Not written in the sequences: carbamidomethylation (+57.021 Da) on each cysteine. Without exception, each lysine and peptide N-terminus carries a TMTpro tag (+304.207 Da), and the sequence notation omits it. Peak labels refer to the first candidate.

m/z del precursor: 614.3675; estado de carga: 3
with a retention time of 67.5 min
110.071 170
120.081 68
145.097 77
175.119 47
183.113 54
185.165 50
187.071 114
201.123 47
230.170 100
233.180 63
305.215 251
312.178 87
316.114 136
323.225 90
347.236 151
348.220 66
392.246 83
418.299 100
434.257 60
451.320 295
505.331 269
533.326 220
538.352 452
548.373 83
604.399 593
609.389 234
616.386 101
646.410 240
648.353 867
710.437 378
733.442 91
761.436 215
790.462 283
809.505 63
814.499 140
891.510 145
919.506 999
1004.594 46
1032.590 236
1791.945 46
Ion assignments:
y1 +K 451.32
y2 +S 538.35
y3 +A 609.39
y4 +T 710.44
y5 +V 809.51
b1 +S 392.25
b2 +L 505.33
b3 +V 604.40
b4 +Q[+0.9840] 733.44
b5 +G 790.46
b6 +E 919.51
b7 +L 1032.59
a6 891.51
a7 1004.59
int VT-H2O 183.11
int Q[+0.9840]G 187.07
int VT 201.12
int Q[+0.9840]GE 316.11
intact tag 305.22
Peptide: SLVQ[+0.9840]GELVTASK
Probability: 99%
Monoisotopic mass: 1840.0803 Da
Intensity explained: 61%
Backbone bonds with an ion: 11 of 11
Species: Rattus norvegicus
Order not fixed by the main ion series: none

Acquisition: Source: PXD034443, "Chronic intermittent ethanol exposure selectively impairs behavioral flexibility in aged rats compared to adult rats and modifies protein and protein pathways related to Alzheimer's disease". Organism of origin: Rattus norvegicus. Experimental condition: material: hippocampus; time: aged (70 weeks old at start); tmt mix: ethanol gavage and water gavage rats; fraction: 2. The peptides come from proteins digested with trypsin. The instrument in this experiment was Q Exactive HF.